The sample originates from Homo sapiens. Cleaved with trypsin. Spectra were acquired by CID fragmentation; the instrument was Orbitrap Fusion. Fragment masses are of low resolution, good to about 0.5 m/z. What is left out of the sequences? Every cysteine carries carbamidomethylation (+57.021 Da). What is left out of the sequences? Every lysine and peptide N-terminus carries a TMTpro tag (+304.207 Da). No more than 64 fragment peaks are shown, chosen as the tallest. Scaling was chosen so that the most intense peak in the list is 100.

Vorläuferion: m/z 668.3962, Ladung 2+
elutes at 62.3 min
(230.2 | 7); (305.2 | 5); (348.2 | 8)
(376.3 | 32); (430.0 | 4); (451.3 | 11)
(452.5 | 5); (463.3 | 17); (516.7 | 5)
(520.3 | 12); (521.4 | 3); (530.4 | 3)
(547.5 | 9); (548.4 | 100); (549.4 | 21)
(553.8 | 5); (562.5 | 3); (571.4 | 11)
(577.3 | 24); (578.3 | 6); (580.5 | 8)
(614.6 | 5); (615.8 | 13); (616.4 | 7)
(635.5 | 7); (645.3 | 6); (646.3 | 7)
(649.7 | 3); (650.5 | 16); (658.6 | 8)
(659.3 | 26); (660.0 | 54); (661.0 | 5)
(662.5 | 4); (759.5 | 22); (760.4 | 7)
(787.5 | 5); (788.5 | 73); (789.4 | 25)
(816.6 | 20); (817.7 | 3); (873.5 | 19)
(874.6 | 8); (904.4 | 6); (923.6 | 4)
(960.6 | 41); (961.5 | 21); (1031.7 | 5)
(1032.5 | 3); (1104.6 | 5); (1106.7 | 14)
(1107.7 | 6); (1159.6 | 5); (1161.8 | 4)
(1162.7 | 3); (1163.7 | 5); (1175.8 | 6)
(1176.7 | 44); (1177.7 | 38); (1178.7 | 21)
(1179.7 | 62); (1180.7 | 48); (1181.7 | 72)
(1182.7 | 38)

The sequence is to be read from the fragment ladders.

The precursor ion at m/z 668.3962 carries charge 2+, so its neutral mass is 1334.778 Da.

From a start of water plus a proton (19.018), the y ions read from the C-terminal end:
y1 451.3: +432.3 = K(+304.21)
y2 548.4: +97.1 = P
y3 662.5: +114.1 = N
y4 759.5: +97.0 = P
y5 816.6: +57.1 = G
y6 873.5: +56.9 = G
y7 960.6: +87.1 = S
Remaining mass between the last y ion and MH+: 375.2 = A with the terminal +304.21

b ladder, starting at 1.007 for a proton, read from the N-terminus:
b1 376.3: +375.3 = A with the terminal +304.21
b2 463.3: +87.0 = S
b3 520.3: +57.0 = G
b4 577.3: +57.0 = G
b6 788.5: +211.2 = perhaps N + P (order unknown)
From the final b ion to the whole peptide (MH+ minus water): 529.3 = perhaps K(+304.21) + P (order unknown)

It matches ASGGPNPK, which is 1334.780 Da by calculation.

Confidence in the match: almost certain, 99%
Fragment assignments:
a1: 348.2
b1: 376.3
y1: 451.3
b2: 463.3
b3: 520.3
b3+i: 521.4
y2-H2O: 530.4
y2: 548.4
y2+i: 549.4
b4: 577.3
b4+i: 578.3
y3-NH3: 645.3
prec-H2O^2: 659.3
y3: 662.5
y4: 759.5
b6: 788.5
b6+i: 789.4
y5: 816.6
y5+i: 817.7
y6: 873.5
y6+i: 874.6
y7: 960.6
y7+i: 961.5